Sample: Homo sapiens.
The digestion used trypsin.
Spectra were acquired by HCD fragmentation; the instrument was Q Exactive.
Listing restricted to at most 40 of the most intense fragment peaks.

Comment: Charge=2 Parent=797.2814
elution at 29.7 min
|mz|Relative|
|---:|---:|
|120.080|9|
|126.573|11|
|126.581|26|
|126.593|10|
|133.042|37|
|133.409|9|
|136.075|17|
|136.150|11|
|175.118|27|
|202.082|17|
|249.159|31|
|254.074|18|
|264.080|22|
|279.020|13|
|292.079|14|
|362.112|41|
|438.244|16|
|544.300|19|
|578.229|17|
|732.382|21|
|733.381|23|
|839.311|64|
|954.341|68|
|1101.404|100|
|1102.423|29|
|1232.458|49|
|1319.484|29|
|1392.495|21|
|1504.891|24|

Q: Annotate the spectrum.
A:
* 120.08 = imm(F)
* 133.04 = imm(C(cam))
* 175.12 = y1
* 202.08 = b2
* 264.08 = internal-C[Carbamidomethyl]M-CO
* 292.08 = internal-C[Carbamidomethyl]M
* 362.11 = b3
* 578.23 = y4
* 839.31 = y6
* 954.34 = y7
* 1101.40 = y8
* 1232.46 = y9
* 1392.50 = y10

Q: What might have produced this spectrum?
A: SNC[Carbamidomethyl]MFDTC[Carbamidomethyl]NC[Carbamidomethyl]ER (near certain, 99%)

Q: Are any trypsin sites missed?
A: Zero missed sites.